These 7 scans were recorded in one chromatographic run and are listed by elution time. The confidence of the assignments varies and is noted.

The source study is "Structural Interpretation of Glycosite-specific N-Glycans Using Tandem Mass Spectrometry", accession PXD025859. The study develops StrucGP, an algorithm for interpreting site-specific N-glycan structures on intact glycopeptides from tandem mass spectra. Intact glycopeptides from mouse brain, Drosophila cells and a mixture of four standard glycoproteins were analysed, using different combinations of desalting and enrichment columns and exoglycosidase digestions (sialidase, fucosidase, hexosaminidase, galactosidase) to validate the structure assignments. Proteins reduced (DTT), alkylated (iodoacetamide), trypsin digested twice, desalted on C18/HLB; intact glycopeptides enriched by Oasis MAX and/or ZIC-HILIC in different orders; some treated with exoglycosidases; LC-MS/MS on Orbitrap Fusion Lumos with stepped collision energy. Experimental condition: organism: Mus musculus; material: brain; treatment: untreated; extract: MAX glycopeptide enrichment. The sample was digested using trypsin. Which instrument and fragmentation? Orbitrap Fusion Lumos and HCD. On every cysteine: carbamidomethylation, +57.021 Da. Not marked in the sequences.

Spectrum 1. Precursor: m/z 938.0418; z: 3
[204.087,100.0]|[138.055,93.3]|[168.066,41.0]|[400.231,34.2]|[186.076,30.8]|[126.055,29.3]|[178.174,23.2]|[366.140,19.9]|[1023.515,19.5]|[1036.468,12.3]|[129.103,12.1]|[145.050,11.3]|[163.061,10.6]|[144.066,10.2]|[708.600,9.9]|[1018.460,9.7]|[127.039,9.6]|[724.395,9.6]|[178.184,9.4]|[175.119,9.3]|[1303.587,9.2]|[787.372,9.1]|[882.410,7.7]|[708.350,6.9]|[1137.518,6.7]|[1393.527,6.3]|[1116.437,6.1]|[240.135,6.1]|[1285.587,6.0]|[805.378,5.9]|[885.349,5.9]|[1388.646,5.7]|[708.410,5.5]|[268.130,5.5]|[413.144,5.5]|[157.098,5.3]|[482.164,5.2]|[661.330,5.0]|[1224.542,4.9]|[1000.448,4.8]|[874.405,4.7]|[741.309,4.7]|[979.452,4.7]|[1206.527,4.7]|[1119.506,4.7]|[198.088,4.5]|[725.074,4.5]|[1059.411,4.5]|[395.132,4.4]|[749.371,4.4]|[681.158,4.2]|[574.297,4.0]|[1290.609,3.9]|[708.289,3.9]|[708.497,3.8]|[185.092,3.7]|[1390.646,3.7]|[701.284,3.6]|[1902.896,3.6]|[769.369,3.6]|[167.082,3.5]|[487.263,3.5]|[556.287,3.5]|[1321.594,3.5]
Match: GGGGNSSSSGSGSGSGSGSPSTGSSGS(ph)SSSPGAR
Assignment confidence: about even
Not ruled out: GGGGNSSSSGSGSGSGSGS(ph)PSTGSSGSSSSPGAR (less likely); GGGGNSSSSGSGSGSGSGSPSTGSS(ph)GSSSSPGAR (less likely); GGGGNSS(ph)SSGSGSGSGSGSPSTGSSGSSSSPGAR (less likely)
Peaks accounted for (first sequence):
- y1, 175.119
- y4, 400.231
- b6-17, 413.144
- y5, 487.263
- y6-18, 556.287
- y6, 574.297
- y7, 661.330
- y15^2, 701.284
- y9-98, 787.372
- y10-98, 874.405
- y9, 885.349
- y12-98, 1018.460
- y11, 1059.411
- y12, 1116.437
- y13-98, 1119.506
- y14-98, 1206.527
- y15-98, 1303.587
- b19-18, 1393.527

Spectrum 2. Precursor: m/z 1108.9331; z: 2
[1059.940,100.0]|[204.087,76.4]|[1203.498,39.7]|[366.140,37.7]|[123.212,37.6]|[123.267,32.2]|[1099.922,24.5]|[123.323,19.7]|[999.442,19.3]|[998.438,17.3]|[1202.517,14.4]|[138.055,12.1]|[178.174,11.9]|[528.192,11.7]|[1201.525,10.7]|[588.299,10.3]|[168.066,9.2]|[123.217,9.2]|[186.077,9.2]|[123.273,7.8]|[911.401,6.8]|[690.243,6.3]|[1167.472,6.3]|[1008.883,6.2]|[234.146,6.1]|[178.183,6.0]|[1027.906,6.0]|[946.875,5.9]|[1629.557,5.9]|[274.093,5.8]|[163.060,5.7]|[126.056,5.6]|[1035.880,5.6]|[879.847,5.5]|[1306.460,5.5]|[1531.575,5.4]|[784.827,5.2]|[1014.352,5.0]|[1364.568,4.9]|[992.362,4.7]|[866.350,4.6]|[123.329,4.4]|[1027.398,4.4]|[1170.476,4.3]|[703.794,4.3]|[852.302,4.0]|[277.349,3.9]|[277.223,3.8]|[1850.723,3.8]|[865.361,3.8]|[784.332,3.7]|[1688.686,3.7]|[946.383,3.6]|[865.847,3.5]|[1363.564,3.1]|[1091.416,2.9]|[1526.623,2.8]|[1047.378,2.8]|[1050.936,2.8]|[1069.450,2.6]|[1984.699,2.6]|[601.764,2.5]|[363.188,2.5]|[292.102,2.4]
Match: AEEEGGSEEEGSDRS(ph)PQESK
Assignment confidence: highly likely
Precursor error: +5.7 ppm; Cleavages seen: 8 of 19; Source protein: Neurofilament medium polypeptide (Nefm, P08553); Order taken from the database: A1-E2, G5-E10, G11-D13, R14-S15, P16-Q17
Peaks accounted for:
- y2, 234.146
- y3, 363.188
- y5, 588.299
- y16^2, 879.847
- y7, 911.401
- b18^2, 992.362
- y18^2, 1008.883
- b19^2, 1035.880
- b10, 1047.378
- p-98^2, 1059.940
- p-18^2, 1099.922
- y10, 1170.476
- b13, 1306.460
- b15-98, 1531.575
- b15, 1629.557

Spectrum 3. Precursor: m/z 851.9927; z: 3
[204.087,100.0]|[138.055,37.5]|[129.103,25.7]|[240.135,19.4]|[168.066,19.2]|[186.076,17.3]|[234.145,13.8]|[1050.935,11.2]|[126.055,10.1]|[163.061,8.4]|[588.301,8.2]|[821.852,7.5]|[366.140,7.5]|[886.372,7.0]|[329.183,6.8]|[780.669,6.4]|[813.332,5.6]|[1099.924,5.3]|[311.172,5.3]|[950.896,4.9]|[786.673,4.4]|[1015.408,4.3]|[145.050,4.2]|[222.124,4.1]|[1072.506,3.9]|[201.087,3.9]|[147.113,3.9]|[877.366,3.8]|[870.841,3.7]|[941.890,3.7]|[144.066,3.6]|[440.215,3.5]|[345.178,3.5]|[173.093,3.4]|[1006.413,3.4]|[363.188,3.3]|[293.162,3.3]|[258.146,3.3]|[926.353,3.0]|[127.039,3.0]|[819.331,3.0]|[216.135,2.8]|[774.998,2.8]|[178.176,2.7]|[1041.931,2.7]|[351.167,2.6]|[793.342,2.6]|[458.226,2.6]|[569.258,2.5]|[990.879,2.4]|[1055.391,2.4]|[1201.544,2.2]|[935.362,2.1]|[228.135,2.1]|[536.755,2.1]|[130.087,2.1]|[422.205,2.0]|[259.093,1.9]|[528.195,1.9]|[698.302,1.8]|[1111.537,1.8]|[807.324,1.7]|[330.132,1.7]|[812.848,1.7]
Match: EKAEEEGGS(ph)EEEGSDRS(ph)PQESK
Assignment confidence: more likely than not
Not ruled out: EKAEEEGGS(ph)EEEGS(ph)DRSPQESK (less likely)
Source protein: Neurofilament medium polypeptide (Nefm, P08553)
Peaks accounted for (first sequence):
- y1-18, 129.103
- y1-17, 130.087
- y1, 147.113
- y3-18^2, 173.093
- y2-18, 216.135
- y2, 234.145
- b2-18, 240.135
- b2, 258.146
- b3-18, 311.172
- b3, 329.183
- AEE internal, 330.132
- y3-18, 345.178
- y3, 363.188
- b4-18, 440.215
- b4, 458.226
- y10-98^2, 536.755
- b5-18, 569.258
- y5, 588.301
- b6-18, 698.302
- b8-17, 813.332
- p-98^3, 819.331
- y16-98^2, 870.841
- y17-98^2, 935.362
- y10-98, 1072.506
- y20-98^2, 1099.924
- y11-98, 1201.544

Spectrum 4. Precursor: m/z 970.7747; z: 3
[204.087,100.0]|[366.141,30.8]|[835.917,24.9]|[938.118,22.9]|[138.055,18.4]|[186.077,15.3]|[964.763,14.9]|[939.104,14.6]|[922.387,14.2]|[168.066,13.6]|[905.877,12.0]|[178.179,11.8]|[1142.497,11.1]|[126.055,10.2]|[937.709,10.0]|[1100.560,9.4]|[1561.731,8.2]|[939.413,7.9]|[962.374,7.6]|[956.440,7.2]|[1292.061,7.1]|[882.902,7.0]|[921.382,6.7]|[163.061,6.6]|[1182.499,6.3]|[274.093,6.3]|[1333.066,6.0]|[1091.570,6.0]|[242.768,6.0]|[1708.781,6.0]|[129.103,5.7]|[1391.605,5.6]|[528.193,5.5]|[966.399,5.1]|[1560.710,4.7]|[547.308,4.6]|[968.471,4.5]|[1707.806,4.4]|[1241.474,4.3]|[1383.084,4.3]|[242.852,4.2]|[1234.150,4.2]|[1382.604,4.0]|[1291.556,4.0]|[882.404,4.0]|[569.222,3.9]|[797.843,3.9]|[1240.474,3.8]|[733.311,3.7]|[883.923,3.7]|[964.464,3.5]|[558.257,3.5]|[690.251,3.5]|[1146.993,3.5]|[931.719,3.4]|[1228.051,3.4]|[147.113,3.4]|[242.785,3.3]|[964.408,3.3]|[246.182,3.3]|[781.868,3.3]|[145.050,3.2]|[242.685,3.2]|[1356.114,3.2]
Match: KAEGAGTEEEGT(ph)PKESEPQAAADATEVK
Assignment confidence: about even
Not ruled out: KAEGAGT(ph)EEEGTPKESEPQAAADATEVK (less likely)
Peaks accounted for (first sequence):
- y1-18, 129.103
- y1, 147.113
- y2, 246.182
- y5, 547.308
- b14^2, 733.311
- b15^2, 797.843
- y16^2, 835.917
- b17^2, 905.877
- p-98^3, 938.118
- p-18^3, 964.763
- y11, 1100.560
- b12-98, 1142.497
- b23^2, 1182.499
- b12, 1240.474
- b12 M+1, 1241.474
- y25^2, 1291.556
- y25^2 M+1, 1292.061
- b26^2, 1333.066
- b27^2, 1382.604
- y27-17^2, 1383.084
- y27^2, 1391.605

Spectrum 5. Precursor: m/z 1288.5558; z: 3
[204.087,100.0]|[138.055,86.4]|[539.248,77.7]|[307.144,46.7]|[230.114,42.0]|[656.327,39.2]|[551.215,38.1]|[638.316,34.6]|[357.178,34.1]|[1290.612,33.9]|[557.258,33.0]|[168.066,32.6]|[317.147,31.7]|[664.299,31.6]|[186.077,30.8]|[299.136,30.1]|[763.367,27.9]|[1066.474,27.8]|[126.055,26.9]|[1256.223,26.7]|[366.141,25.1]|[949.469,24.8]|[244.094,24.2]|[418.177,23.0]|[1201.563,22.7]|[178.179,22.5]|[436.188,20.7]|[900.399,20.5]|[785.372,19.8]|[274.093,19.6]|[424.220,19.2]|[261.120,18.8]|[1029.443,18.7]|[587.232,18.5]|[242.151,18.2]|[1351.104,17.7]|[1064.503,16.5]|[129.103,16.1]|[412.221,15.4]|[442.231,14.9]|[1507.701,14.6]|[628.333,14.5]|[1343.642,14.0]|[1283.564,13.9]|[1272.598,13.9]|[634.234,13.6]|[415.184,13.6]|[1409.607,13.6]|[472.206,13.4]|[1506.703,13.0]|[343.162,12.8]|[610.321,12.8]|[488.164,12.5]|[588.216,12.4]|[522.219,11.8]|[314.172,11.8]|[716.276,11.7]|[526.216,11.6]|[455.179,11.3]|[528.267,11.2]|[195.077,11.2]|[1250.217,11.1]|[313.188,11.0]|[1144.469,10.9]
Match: TQSIYDDKNHRESNSNQCVY(ph)AAHN(deam)SVVIDECK at M+1
Assignment confidence: highly likely
Cleavages seen: 12 of 31; Order taken from the database: T1-Q2, I4-Y20, S25-V26, C31-K32
Peaks accounted for:
- y1-18, 129.103
- b2, 230.114
- b3-18, 299.136
- y2, 307.144
- b3, 317.147
- b4-18, 412.221
- y3-18, 418.177
- y3, 436.188
- YDDK internal, 522.219
- y4, 551.215
- y5, 664.299
- y6, 763.367
- y8, 949.469
- y9, 1064.503
- y10, 1201.563
- y11, 1272.598
- y12, 1343.642

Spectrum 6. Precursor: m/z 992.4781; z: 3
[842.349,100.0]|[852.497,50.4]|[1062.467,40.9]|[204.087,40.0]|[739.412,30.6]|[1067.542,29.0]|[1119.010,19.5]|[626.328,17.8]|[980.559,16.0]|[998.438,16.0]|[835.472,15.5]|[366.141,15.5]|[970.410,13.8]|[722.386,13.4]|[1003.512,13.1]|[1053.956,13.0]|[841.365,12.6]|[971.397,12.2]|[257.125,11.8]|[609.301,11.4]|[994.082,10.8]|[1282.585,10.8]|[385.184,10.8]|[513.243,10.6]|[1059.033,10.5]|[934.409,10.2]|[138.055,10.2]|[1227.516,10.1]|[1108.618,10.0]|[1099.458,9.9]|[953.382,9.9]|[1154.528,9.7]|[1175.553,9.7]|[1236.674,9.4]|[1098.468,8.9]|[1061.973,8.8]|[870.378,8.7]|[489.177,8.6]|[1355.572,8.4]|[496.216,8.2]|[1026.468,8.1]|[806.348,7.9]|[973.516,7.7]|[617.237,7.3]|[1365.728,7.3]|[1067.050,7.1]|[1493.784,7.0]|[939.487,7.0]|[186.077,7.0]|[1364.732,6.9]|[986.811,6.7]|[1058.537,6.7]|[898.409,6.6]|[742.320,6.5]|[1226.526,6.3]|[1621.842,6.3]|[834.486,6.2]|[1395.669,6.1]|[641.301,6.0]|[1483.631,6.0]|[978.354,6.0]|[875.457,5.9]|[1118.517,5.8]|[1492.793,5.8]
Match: QQQQLLIQQQQQQQ(deam)QQQPQQN(deam)HMS
Assignment confidence: more likely than not
Not ruled out: QQQQLLIQQQQQQQQ(deam)QQPQQN(deam)HMS (less likely); QQQQLLIQQQQQQ(deam)QQQQPQQN(deam)HMS (less likely)
Source protein: Protein lin-7 homolog A (Lin7a, Q8JZS0)
Peaks accounted for (first sequence):
- b2, 257.125
- b3, 385.184
- y4, 489.177
- b4-17, 496.216
- b4, 513.243
- b5-17, 609.301
- y5, 617.237
- b5, 626.328
- b6-17, 722.386
- b6, 739.412
- y12^2, 742.320
- y13^2, 806.348
- b7-18, 834.486
- b7-17, 835.472
- y7, 842.349
- b7, 852.497
- y14^2, 870.378
- y15^2, 934.409
- y8-17, 953.382
- y8, 970.410
- b8, 980.559
- y16^2, 998.438
- y17-17^2, 1053.956
- y17^2, 1062.467
- y9, 1098.468
- b9, 1108.618
- y18^2, 1119.010
- y19^2, 1175.553
- y10, 1226.526
- b10, 1236.674
- y11, 1355.572
- b11, 1364.732
- b11 M+1, 1365.728
- y12, 1483.631
- b12, 1492.793
- b12 M+1, 1493.784

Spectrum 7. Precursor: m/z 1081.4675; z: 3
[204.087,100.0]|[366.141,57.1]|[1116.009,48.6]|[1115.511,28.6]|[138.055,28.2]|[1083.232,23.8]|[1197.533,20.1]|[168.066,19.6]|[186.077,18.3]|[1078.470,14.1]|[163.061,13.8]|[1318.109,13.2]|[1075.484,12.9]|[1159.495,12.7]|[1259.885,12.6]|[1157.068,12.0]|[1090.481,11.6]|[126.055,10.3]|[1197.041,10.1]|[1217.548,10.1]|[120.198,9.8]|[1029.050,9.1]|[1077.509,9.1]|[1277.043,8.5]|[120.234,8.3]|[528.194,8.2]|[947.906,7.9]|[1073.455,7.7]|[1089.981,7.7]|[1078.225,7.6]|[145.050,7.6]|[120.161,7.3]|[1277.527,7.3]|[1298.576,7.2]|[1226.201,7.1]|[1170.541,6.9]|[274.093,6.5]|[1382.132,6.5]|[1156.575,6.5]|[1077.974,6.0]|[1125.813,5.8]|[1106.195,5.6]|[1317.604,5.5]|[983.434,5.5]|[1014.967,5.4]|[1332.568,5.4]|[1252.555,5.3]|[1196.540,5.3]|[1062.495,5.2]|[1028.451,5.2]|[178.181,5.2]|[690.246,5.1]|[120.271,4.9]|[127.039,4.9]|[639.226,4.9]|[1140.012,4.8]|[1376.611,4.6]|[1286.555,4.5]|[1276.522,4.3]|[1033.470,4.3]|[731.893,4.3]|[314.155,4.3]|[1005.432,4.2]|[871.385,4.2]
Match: none found